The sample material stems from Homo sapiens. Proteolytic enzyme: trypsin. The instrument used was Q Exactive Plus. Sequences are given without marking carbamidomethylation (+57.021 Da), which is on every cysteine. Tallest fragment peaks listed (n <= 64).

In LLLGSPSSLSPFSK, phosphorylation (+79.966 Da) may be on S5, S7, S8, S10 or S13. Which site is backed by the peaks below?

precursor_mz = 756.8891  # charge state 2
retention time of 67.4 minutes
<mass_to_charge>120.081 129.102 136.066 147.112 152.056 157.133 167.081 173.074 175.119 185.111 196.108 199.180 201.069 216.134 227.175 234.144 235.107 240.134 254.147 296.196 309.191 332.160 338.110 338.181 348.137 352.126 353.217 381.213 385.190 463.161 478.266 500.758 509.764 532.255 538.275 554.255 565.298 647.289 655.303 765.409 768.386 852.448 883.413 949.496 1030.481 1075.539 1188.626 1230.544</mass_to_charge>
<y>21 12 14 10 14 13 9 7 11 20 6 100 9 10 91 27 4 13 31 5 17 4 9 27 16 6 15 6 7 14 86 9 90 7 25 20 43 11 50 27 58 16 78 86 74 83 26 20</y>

It is S5, and not S7, that fits y(8) at 852.448 and y(9) at 949.496. The assignment to S5 agrees with y(7) at 765.409, y(8) at 852.448 and y(9) at 949.496, while the assignment to S8 does not. When tested against y(5) at 565.298, y(7) at 765.409 and y(9) at 949.496, the placement at S5 holds and the placement at S10 does not. The site of modification is S5; the peptide is LLLGS[Phospho]PSSLSPFSK.

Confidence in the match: 99%
Assignments: 147.112 [y(1)] | 234.144 [y(2)] | 381.213 [y(3)] | 478.266 [y(4)] | 565.298 [y(5)] | 765.409 [y(7)] | 852.448 [y(8)] | 949.496 [y(9)] | 227.175 [b(2)] | 129.102 [y(1)-H2O] | 216.134 [y(2)-H2O] | 509.764 [y(10)-H3PO4²⁺] | 1075.539 [y(11)-H3PO4] | 538.275 [y(11)-H3PO4²⁺] | 1188.626 [y(12)-H3PO4] | 199.180 [a(2)] | 235.107 [FS internal] | 332.160 [SPF internal] | 338.110 [LGS[Phospho] internal] | 120.081 [Imm-F]